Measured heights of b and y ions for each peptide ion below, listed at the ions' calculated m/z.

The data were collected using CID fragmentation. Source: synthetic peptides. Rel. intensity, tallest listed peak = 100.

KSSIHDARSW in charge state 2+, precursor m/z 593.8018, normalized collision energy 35
205.097 ... 1 [y1] / 216.134 ... 4 [b2] / 292.129 ... 2 [y2] / 303.166 ... 2 [b3] / 317.651 ... 1 [y5^2]
334.672 ... 1 [b6^2] / 370.190 ... 2 [b7^2] / 386.180 ... 18 [y6^2] / 416.250 ... 10 [b4] / 442.722 ... 5 [y7^2]
448.230 ... 15 [y3] / 448.241 ... 15 [b8^2] / 486.238 ... 19 [y8^2] / 491.757 ... 16 [b9^2] / 519.267 ... 100 [y4]
529.754 ... 82 [y9^2] / 553.309 ... 17 [b5] / 634.294 ... 29 [y5] / 668.336 ... 60 [b6] / 739.373 ... 3 [b7]
771.353 ... 52 [y6] / 884.437 ... 13 [y7] / 895.474 ... 2 [b8] / 971.469 ... 16 [y8] / 982.506 ... 1 [b9]
1058.501 ... 19 [y9]

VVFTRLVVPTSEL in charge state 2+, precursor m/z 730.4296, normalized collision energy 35
199.144 ... 1 [b2] / 261.145 ... 2 [y2] / 346.213 ... 1 [b3] / 348.177 ... 1 [y3] / 449.224 ... 1 [y4]
506.321 ... 1 [b9^2] / 507.303 ... 1 [y9^2] / 546.277 ... 88 [y5] / 600.361 ... 8 [b11^2] / 603.361 ... 1 [b5]
631.361 ... 2 [y11^2] / 645.345 ... 23 [y6] / 664.882 ... 37 [b12^2] / 680.895 ... 1 [y12^2] / 716.445 ... 1 [b6]
744.414 ... 1 [y7] / 815.514 ... 26 [b7] / 857.498 ... 1 [y8] / 914.582 ... 100 [b8] / 1011.635 ... 1 [b9]
1013.599 ... 1 [y9] / 1112.683 ... 1 [b10] / 1114.647 ... 1 [y10] / 1199.715 ... 15 [b11] / 1261.715 ... 1 [y11]
1328.757 ... 1 [b12] / 1360.783 ... 1 [y12]

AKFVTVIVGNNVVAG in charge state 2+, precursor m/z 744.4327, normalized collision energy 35
246.145 ... 4 [y3] / 345.213 ... 1 [y4] / 347.208 ... 2 [b3] / 380.242 ... 1 [b7^2] / 446.276 ... 12 [b4]
458.287 ... 2 [b9^2] / 459.256 ... 3 [y5] / 515.308 ... 3 [b10^2] / 547.324 ... 9 [b5] / 572.330 ... 8 [b11^2]
573.299 ... 2 [y6] / 621.864 ... 29 [b12^2] / 630.321 ... 42 [y7] / 646.392 ... 55 [b6] / 671.398 ... 31 [b13^2]
706.917 ... 44 [b14^2] / 708.914 ... 2 [y14^2] / 729.389 ... 60 [y8] / 759.476 ... 46 [b7] / 842.473 ... 58 [y9]
858.545 ... 100 [b8] / 915.566 ... 5 [b9] / 941.541 ... 8 [y10] / 1029.609 ... 9 [b10] / 1042.589 ... 16 [y11]
1141.658 ... 2 [y12] / 1143.652 ... 5 [b11] / 1242.720 ... 31 [b12] / 1288.726 ... 3 [y13] / 1341.789 ... 4 [b13]

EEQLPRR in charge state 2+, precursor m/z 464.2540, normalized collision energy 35
175.119 ... 11 [y1] / 271.182 ... 3 [y4^2] / 331.220 ... 8 [y2] / 377.198 ... 19 [b6^2] / 387.151 ... 100 [b3]
399.733 ... 19 [y6^2] / 428.273 ... 15 [y3] / 541.357 ... 4 [y4] / 597.288 ... 4 [b5] / 669.415 ... 3 [y5]
753.389 ... 7 [b6] / 798.458 ... 2 [y6]

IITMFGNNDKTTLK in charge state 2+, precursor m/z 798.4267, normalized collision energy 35
227.175 ... 4 [b2] / 260.197 ... 4 [y2] / 328.223 ... 13 [b3] / 361.245 ... 7 [y3] / 410.232 ... 1 [y7^2]
459.264 ... 6 [b4] / 462.292 ... 8 [y4] / 467.254 ... 2 [y8^2] / 495.764 ... 2 [y9^2] / 569.299 ... 17 [y10^2]
590.387 ... 20 [y5] / 606.332 ... 8 [b5] / 634.819 ... 30 [y11^2] / 663.353 ... 7 [b6] / 685.343 ... 100 [y12^2]
705.414 ... 6 [y6] / 725.374 ... 7 [b13^2] / 741.885 ... 19 [y13^2] / 777.396 ... 19 [b7] / 819.457 ... 10 [y7]
891.439 ... 2 [b8] / 933.500 ... 12 [y8] / 990.521 ... 68 [y9] / 1006.466 ... 17 [b9] / 1134.561 ... 2 [b10]
1137.590 ... 45 [y10] / 1235.609 ... 7 [b11] / 1268.630 ... 14 [y11] / 1336.657 ... 4 [b12] / 1369.678 ... 18 [y12]
1449.741 ... 15 [b13]

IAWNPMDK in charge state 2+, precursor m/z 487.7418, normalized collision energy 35
147.113 ... 1 [y1] / 185.128 ... 20 [b2] / 262.140 ... 4 [y2] / 371.208 ... 5 [b3] / 393.180 ... 1 [y3]
395.681 ... 20 [y6^2] / 431.200 ... 1 [y7^2] / 490.233 ... 1 [y4] / 582.303 ... 1 [b5] / 604.276 ... 16 [y5]
713.344 ... 2 [b6] / 790.355 ... 100 [y6] / 828.371 ... 3 [b7] / 861.392 ... 15 [y7]

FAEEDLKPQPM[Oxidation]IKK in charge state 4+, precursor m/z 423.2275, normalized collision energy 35
130.102 ... 2 [y3^3] / 138.108 ... 1 [y2^2] / 147.113 ... 4 [y1] / 179.114 ... 1 [y4^3] / 211.465 ... 3 [y5^3]
219.113 ... 23 [b2] / 254.151 ... 1 [y6^3] / 268.167 ... 1 [y4^2] / 286.502 ... 1 [y7^3] / 316.694 ... 12 [y5^2]
329.200 ... 1 [y8^3] / 348.155 ... 5 [b3] / 366.895 ... 100 [y9^3] / 380.723 ... 1 [y6^2] / 388.292 ... 6 [y3]
405.237 ... 17 [y10^3] / 417.206 ... 8 [b7^2] / 429.249 ... 38 [y7^2] / 477.198 ... 3 [b4] / 491.266 ... 19 [y12^3]
493.297 ... 11 [y8^2] / 515.266 ... 71 [b13^3] / 529.761 ... 10 [b9^2] / 535.327 ... 3 [y4] / 549.839 ... 7 [y9^2]
578.288 ... 6 [b10^2] / 592.225 ... 23 [b5] / 607.352 ... 20 [y10^2] / 632.380 ... 14 [y5] / 651.805 ... 1 [b11^2]
671.874 ... 47 [y11^2] / 705.309 ... 2 [b6] / 736.395 ... 2 [y12^2] / 760.439 ... 1 [y6] / 771.913 ... 1 [y13^2]
833.404 ... 1 [b7] / 857.491 ... 1 [y7] / 930.457 ... 1 [b8] / 985.586 ... 1 [y8] / 1058.515 ... 1 [b9]

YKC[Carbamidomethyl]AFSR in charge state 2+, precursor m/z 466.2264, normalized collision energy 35
175.119 ... 1 [y1] / 262.120 ... 2 [b4^2] / 262.151 ... 2 [y2] / 292.166 ... 23 [b2] / 320.647 ... 1 [y5^2]
335.655 ... 1 [b5^2] / 379.171 ... 1 [b6^2] / 384.695 ... 13 [y6^2] / 409.219 ... 6 [y3] / 452.196 ... 10 [b3]
480.257 ... 16 [y4] / 523.233 ... 2 [b4] / 640.287 ... 100 [y5] / 670.302 ... 1 [b5] / 757.334 ... 1 [b6]
768.382 ... 1 [y6]

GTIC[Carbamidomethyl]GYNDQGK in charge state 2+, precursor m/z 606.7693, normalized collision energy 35
204.134 ... 6 [y2] / 272.160 ... 4 [b3] / 281.135 ... 1 [y5^2] / 332.193 ... 8 [y3] / 391.177 ... 1 [y7^2]
432.191 ... 15 [b4] / 447.220 ... 13 [y4] / 471.193 ... 59 [y8^2] / 489.213 ... 2 [b5] / 527.735 ... 90 [y9^2]
561.263 ... 29 [y5] / 578.259 ... 3 [y10^2] / 652.276 ... 6 [b6] / 724.326 ... 19 [y6] / 766.319 ... 5 [b7]
781.348 ... 100 [y7] / 881.346 ... 9 [b8] / 941.378 ... 79 [y8] / 1009.404 ... 9 [b9] / 1054.462 ... 5 [y9]
1066.426 ... 3 [b10]